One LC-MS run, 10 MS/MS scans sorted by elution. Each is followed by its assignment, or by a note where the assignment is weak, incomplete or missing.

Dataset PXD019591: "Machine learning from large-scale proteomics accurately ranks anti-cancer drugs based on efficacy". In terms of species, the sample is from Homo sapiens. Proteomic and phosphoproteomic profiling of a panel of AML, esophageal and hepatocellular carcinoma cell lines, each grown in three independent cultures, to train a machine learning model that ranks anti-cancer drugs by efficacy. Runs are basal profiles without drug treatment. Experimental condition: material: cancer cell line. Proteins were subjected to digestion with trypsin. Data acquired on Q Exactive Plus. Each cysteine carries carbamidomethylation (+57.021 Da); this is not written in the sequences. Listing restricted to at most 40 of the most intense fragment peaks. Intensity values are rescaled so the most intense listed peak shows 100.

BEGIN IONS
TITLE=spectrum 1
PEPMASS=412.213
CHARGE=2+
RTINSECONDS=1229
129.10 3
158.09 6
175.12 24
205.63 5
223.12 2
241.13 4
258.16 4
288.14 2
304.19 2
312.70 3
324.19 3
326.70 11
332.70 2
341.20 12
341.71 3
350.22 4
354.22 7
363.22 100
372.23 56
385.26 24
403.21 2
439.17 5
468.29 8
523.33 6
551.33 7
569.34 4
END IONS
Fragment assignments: no assignments
Best hit: unidentified

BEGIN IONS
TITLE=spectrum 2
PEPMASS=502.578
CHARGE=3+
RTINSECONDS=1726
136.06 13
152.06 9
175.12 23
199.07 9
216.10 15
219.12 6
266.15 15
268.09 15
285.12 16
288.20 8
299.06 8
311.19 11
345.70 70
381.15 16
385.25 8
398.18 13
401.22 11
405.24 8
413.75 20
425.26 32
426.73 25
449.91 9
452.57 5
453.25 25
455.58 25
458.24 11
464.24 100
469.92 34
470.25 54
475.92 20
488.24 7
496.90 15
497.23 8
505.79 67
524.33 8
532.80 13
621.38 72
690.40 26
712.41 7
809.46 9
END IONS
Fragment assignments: no assignments
Best hit: not identified

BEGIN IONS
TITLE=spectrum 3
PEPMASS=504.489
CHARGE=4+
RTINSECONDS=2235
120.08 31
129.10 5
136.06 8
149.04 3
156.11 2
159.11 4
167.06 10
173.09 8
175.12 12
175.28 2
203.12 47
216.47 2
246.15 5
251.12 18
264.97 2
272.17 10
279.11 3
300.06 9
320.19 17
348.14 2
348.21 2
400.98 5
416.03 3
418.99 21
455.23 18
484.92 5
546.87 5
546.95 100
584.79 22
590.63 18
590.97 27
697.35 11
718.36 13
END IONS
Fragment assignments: no assignments
Best hit: unknown

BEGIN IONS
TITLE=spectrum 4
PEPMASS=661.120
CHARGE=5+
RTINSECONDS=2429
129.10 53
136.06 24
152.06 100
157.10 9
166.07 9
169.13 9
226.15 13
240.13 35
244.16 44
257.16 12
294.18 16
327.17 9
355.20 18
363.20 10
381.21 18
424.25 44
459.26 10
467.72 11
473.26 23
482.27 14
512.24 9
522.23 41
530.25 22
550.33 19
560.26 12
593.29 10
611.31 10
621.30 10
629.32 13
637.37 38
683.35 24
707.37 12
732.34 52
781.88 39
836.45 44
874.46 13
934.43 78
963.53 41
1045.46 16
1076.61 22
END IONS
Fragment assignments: no assignments
Best hit: none found

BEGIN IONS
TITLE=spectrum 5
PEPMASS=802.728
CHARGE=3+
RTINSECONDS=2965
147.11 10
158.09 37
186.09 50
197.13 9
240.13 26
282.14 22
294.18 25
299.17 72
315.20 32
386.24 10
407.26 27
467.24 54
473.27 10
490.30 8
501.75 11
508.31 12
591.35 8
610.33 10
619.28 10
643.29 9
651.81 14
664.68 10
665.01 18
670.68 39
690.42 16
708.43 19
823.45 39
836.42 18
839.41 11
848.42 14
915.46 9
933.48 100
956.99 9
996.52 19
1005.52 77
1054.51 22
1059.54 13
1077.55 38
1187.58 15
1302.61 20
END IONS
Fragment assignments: no assignments
Best hit: none found

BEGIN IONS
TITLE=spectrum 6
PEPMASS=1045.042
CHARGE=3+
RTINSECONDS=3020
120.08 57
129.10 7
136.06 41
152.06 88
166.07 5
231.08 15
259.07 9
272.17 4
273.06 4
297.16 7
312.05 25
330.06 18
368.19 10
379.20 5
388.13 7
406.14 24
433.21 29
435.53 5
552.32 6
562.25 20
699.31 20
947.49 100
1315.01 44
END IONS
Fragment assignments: no assignments
Best hit: not identified

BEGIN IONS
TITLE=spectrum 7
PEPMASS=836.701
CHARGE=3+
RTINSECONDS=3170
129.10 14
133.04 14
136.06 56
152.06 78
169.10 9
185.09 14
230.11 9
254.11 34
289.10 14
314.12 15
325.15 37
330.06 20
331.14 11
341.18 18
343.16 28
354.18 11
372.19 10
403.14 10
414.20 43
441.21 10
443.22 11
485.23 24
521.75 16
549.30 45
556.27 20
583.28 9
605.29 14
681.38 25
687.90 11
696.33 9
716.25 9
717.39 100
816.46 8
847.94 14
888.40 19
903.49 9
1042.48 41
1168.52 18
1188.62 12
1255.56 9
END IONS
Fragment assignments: no assignments
Best hit: unidentified

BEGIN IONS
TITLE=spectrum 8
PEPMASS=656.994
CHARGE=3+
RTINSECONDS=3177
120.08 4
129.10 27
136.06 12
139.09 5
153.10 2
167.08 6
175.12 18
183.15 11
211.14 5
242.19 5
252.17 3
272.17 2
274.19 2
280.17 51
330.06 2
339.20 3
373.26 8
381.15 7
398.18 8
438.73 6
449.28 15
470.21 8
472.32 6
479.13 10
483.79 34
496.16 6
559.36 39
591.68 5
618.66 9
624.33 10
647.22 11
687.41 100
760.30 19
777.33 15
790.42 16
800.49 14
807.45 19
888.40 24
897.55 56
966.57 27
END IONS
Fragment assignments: no assignments
Best hit: unidentified

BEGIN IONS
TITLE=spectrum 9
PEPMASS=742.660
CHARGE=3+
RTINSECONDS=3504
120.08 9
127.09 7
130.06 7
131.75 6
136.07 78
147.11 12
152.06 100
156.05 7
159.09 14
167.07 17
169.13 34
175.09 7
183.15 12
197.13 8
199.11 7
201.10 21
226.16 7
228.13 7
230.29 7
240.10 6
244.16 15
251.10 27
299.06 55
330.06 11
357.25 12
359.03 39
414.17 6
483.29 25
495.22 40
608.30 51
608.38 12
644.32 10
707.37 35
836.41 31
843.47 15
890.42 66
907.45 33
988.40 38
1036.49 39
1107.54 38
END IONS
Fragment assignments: no assignments
Best hit: unknown

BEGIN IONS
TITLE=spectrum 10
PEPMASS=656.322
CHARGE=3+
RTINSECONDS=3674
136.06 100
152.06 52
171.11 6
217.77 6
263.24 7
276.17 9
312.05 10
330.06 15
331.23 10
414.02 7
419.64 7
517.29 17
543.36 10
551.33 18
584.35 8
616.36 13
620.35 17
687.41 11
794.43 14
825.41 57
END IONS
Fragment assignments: no assignments
Best hit: no peptide assigned